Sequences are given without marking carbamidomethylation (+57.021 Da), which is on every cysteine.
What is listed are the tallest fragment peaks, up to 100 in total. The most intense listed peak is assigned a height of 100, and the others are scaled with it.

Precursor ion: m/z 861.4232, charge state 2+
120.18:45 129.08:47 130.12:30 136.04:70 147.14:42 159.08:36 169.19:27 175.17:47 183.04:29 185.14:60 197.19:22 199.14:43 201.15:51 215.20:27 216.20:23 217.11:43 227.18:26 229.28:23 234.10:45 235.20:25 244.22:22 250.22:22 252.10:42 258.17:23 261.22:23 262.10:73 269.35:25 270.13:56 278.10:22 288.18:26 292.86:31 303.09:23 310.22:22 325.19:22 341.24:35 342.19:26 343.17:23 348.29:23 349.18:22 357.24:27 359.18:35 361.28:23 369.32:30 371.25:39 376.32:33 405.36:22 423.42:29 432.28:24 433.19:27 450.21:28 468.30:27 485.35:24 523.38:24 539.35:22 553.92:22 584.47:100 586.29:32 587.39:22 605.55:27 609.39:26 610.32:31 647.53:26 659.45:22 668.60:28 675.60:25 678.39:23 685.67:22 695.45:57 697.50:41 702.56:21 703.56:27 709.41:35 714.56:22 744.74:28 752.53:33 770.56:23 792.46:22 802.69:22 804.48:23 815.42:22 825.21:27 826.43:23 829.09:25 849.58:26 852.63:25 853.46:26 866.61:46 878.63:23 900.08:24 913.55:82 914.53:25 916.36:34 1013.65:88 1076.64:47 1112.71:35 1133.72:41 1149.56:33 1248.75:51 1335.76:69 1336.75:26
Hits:
#1 NFNYAVFGNPINHSK, almost certain
Modifications: none | Formula: C79H112N22O22 | Monoisotopic mass: 1720.8322 Da | Precursor error: -0.2 ppm | Matched intensity: 32% | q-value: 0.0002 | Protein: Shikimate dehydrogenase (NADP(+)) (aroE, Q44607)
Assigned peaks:
ion	m/z
imm(F)	120.18
y1-H2O	129.08
imm(Y)	136.04
y1	147.14
y2 or a2	234.10
b2-H2O	244.22
b2	262.10
a3	348.29
b3-NH3	359.18
y3	371.25
b3	376.32
y7^2	405.36
y4-NH3	468.30
y4	485.35
b4	539.35
b5	610.32
y6-NH3	678.39
y6	695.45
b6	709.41
y7-NH3	792.46
y14^2	804.48
parent-H2O^2	852.63
y8	866.61
b8	913.55
b8 M+1	914.53
y9	1013.65
y10	1112.71

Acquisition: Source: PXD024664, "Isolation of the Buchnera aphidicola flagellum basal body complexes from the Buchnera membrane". Sampled organism(s): Buchnera aphidicola str. APS (Acyrthosiphon pisum). Conditions of this sample: strain: APS (symbiont of Acyrthosiphon pisum); material: Buchnera cells isolated from pea aphids; host: Acyrthosiphon pisum line LSR1, 4th instar. The digestion used trypsin. Spectra were acquired on Orbitrap Fusion. Fragments were measured at unit resolution, so match them within 0.5 m/z.